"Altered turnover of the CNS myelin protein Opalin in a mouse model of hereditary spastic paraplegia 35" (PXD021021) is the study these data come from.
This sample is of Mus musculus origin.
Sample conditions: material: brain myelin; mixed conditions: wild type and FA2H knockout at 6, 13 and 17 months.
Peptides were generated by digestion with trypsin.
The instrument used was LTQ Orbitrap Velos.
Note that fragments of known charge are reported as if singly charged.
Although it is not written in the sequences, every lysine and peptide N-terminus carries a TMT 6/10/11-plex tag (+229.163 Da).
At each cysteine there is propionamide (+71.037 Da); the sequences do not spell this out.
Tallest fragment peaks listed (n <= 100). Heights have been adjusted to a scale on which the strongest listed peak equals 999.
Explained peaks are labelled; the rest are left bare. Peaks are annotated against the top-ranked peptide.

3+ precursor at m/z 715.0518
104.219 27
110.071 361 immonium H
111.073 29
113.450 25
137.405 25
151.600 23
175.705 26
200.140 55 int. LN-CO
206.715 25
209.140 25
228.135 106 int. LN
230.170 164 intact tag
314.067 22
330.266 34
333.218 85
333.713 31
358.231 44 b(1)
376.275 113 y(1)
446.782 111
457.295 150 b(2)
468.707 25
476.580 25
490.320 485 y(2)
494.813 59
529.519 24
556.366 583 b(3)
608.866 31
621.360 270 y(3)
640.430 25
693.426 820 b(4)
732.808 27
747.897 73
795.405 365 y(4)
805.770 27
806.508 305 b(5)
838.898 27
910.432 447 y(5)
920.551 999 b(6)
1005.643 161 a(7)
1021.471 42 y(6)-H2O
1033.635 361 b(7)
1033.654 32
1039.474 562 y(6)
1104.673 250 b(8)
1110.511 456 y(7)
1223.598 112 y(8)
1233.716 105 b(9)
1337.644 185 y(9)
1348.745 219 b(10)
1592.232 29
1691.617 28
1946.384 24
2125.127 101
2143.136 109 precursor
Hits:
#1 QVVHLNLAEDCMNK	very strong
Elemental formula: C86[13C]8H157N23[15N]2O27S2
Theoretical neutral mass: 2142.1331 Da
Precursor error: +0.2 ppm
Matched intensity: 88%
Cleavages seen: 13 of 13
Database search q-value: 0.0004
Species: Mus musculus